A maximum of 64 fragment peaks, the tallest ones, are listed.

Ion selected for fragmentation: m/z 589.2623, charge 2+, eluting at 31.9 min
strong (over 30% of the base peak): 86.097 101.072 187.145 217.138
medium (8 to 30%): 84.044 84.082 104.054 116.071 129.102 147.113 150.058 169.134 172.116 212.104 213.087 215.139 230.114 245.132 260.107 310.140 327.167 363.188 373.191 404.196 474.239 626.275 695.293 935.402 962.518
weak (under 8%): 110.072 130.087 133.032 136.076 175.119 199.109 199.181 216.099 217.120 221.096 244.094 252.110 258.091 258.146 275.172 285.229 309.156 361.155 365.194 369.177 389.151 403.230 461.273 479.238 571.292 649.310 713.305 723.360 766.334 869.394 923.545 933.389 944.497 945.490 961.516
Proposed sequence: MIINHNM[Oxidation]SAM
Reliability: 45%
Other contenders: none of these (prob. 55%)
Precursor neutral mass: 1176.510 Da
Marked peaks:
- y1, 150.058
- y2, 221.096
- y8, 933.389
- b2, 245.132
- b6, 723.360
- y8-64, 869.394
- a2, 217.138
- internal INH, 365.194
- internal INHN, 479.238
- immonium L/I, 86.097
- immonium M, 104.054
- immonium H, 110.072

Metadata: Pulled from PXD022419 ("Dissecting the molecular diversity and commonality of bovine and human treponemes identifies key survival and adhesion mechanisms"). Proteins were subjected to digestion with trypsin. Acquisition was done on Q Exactive.